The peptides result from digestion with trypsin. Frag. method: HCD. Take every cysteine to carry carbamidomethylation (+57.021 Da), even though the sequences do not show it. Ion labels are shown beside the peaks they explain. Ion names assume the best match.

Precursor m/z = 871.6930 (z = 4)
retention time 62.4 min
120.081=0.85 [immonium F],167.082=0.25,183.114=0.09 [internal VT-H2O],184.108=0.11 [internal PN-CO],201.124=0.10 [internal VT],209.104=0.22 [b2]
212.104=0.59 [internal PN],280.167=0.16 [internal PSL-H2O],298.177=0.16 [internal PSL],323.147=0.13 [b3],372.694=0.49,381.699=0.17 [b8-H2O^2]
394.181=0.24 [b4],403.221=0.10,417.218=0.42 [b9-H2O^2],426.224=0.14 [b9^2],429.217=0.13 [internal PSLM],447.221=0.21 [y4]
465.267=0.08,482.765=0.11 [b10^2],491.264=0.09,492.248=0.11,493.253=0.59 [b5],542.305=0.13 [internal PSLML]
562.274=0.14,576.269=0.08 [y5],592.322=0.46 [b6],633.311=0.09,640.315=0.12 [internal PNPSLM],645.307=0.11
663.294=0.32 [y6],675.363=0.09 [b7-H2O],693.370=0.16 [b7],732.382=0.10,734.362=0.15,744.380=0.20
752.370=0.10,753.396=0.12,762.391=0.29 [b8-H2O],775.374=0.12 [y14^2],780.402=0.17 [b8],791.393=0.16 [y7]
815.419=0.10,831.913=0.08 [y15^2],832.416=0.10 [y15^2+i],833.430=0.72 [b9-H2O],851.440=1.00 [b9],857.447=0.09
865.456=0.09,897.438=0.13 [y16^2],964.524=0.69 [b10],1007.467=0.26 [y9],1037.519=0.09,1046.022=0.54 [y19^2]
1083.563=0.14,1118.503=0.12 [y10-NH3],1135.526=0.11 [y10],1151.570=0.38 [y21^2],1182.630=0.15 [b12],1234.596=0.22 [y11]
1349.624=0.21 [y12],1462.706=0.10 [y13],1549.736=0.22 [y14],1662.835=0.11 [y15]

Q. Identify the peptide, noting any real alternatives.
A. AHNAVVTSAIFAPNPSLMLSLDVQSEKSEGNEK, 99%

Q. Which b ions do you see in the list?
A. b2, b3, b4, b5, b6, b7, b8, b9, b10 and b12.

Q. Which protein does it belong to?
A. WD repeat-containing protein 44 (WDR44, Q5JSH3), residues 838 to 870.

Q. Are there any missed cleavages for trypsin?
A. It contains 1, located after K27.

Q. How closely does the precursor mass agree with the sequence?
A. The error is +2.2 ppm, given a calculated m/z of 871.6911.